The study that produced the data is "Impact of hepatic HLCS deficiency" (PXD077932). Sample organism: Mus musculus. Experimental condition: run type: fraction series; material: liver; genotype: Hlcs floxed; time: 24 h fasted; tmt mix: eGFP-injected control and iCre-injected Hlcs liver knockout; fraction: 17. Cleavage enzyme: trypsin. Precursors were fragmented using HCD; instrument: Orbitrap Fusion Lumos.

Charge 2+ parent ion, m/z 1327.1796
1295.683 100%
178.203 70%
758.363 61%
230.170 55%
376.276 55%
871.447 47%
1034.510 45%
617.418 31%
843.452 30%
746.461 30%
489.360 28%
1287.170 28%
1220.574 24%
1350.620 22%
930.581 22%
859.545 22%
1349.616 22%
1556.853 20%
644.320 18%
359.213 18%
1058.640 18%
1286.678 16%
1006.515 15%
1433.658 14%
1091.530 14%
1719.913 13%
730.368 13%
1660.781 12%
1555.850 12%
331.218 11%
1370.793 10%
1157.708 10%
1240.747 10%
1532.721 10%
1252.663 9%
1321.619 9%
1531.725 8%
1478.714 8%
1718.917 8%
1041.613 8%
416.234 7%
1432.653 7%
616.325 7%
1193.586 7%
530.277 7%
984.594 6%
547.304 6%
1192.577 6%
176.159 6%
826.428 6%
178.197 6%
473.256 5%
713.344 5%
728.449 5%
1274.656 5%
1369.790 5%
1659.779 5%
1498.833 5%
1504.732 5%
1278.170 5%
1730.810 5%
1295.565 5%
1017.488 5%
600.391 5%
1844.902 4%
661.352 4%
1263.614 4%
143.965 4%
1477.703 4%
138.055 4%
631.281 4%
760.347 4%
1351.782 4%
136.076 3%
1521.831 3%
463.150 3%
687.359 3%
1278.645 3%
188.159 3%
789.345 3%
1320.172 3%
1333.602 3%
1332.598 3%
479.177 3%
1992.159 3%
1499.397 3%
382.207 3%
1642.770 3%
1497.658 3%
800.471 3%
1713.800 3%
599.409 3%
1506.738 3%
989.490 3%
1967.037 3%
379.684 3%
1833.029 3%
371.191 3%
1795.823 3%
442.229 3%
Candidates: {"[+229.1629]-EGGGNNLYGEEM[+15.9949]VQALEQLK[+229.1629]": 0.99}
Modified residues: a TMT 6/10/11-plex tag on the N-terminus, oxidation on M12 and a TMT 6/10/11-plex tag on K20
Elemental formula: C108[13C]8H187N27[15N]2O39S
Theoretical neutral mass: 2652.3471 Da
Precursor mass error: -0.9 ppm
Bond coverage: 19 of 19
Observed mass: 2652.345 Da
Fragment annotation: y1 376.276, y2 489.360, y3 617.418, y4 746.461, y5 859.545, y6 930.581, y7 1058.640, y8 1157.708, b1 359.213, b2 416.234, b3 473.256, b4 530.277, b5 644.320, b6 758.363, b7 871.447, b8 1034.510, b9 1091.530, b10 1220.574, b11 1349.616, y3-18 599.409, y3-17 600.391, y4-18 728.449, y7-17 1041.613, y9-64 1240.747, y10-64 1369.790, y11-64 1498.833, y12-64 1555.850, y13-64 1718.917, b8-17 1017.488, b11-17 1332.598, b12-64 1432.653, b13-64 1531.725, b14-64 1659.779, b15-64 1730.810, a1 331.218, a5 616.325, a6 730.368, a7 843.452, a8 1006.515, a10 1192.577, a11 1321.619, internal LEQ 371.191, internal QALE 442.229, internal GEEM[+15.9949] 463.150, internal YGEE 479.177, immonium Y 136.076, cleaved tag 230.170, a10+i 1193.586, b11-17+i 1333.602, b11+i 1350.620, b13-64+i 1532.721, y12-64+i 1556.853, y13-64+i 1719.913